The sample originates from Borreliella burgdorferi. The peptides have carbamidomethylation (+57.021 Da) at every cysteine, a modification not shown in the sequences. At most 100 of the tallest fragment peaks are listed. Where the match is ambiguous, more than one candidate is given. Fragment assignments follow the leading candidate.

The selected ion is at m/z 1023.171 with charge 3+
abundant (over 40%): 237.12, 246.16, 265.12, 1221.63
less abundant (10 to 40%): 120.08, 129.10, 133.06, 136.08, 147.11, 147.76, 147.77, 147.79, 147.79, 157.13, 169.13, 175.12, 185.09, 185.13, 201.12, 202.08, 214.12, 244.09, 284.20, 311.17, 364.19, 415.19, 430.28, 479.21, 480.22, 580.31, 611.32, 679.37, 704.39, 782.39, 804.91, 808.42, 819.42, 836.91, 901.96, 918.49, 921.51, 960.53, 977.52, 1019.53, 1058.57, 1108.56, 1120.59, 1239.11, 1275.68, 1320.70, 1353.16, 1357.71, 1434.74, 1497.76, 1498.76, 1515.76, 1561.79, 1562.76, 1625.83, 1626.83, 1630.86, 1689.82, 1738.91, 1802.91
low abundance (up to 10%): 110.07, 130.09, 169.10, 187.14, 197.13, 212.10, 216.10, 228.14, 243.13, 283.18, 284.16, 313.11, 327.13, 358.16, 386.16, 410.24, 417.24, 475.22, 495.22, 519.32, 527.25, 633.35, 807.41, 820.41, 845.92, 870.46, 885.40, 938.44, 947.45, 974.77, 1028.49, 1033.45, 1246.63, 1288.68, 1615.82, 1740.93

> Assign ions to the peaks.
175.12 y1 +R; 417.24 y3 +IE; 580.31 y4 +Y; 679.37 y5 +V; 808.42 y6 +E; 921.51 y7 +L; 1058.57 y8 +H; 1357.71 y11 +GEL; 1689.82 y14 +QGM(ox); 1802.91 y15 +I; 901.96 y15²⁺; 265.12 b2 +TY; 364.19 b3 +V; 479.21 b4 +D; 1497.76 y13-CH4SO; 1625.83 y14-CH4SO; 836.91 y14-NH3²⁺; 1738.91 y15-CH4SO; 1033.45 b9-H2O; 237.12 a2; 358.16 DIE internal; 110.07 immonium H; 136.08 immonium Y; 1498.76 y13-CH4SO M+1; 1626.83 y14-CH4SO M+1

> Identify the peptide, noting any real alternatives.
TYVDIESNETIIQGM(ox)GELHLEVYIER (99%)

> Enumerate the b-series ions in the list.
b2, b3 and b4.

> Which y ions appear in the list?
y1, y3, y4, y5, y6, y7, y8, y11, y14 and y15.

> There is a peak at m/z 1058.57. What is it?
Identity of m/z 1058.57: y8 - the last 8 residues (HLEVYIER), charge 1+.